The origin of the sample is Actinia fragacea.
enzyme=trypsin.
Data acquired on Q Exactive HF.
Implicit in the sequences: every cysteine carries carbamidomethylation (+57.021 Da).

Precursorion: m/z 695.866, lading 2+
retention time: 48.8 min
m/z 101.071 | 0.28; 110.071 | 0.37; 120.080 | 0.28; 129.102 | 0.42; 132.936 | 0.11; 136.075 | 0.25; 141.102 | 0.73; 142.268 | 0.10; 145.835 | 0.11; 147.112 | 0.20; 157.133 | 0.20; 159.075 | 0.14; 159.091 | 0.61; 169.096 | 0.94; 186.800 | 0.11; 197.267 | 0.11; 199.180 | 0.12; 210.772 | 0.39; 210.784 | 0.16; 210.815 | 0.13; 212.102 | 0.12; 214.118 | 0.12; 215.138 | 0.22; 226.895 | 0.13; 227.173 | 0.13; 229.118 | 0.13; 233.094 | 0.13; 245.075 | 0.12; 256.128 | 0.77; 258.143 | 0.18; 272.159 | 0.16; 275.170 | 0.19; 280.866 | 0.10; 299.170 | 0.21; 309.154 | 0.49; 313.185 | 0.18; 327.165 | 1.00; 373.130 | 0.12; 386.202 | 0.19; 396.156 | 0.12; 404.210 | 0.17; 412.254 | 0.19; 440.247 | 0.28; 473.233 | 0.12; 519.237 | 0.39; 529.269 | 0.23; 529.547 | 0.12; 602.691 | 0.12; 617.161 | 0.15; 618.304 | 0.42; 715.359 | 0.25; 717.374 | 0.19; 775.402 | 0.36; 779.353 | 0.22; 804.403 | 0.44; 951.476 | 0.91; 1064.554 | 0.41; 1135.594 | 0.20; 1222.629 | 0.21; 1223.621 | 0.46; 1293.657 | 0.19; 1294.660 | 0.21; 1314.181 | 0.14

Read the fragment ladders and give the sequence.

The 2+ precursor ion, m/z 695.866, has neutral mass 1389.717 Da.

y series, read from the C-terminus, beginning at water plus a proton (19.018):
y1 147.112: +128.094 = K
y2 275.170: +128.058 = Q
y3 404.210: +129.040 = E
y4 519.237: +115.027 = D
y5 618.304: +99.067 = V
y6 717.374: +99.070 = V
y7 804.403: +87.029 = S
y8 951.476: +147.073 = F
y9 1064.554: +113.078 = L/I
y10 1135.594: +71.040 = A
y11 1222.629: +87.035 = S
y12 1293.657: +71.028 = A
MH+ exceeds the last y ion by 97.07, corresponding to P

b-ion series, N-terminus onward, starting at 1.007 (a proton):
b2 169.096: +168.089 = tentatively A + P, order unknown
b3 256.128: +87.032 = S
b4 327.165: +71.037 = A
b5 440.247: +113.082 = L/I

Matched to PASAIFSVVDEQK, 1389.714 Da calc. Caveat: nothing in these steps tells L from I.

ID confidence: 99%
Annotation: 101.071 (Q immonium), 120.080 (F immonium), 129.102 (y1-H2O), 141.102 (a2), 147.112 (y1), 159.075 (int(AS)), 169.096 (b2), 245.075 (int(DE)), 256.128 (b3), 258.143 (y2-NH3), 272.159 (int(SAI)), 275.170 (y2), 299.170 (a4), 309.154 (b4-H2O), 327.165 (b4), 373.130 (int(DEQ)), 386.202 (y3-H2O), 404.210 (y3), 412.254 (a5), 440.247 (b5), 519.237 (y4), 618.304 (y5), 717.374 (y6), 804.403 (y7), 951.476 (y8), 1064.554 (y9), 1135.594 (y10), 1222.629 (y11), 1293.657 (y12), 1294.660 (y12+i)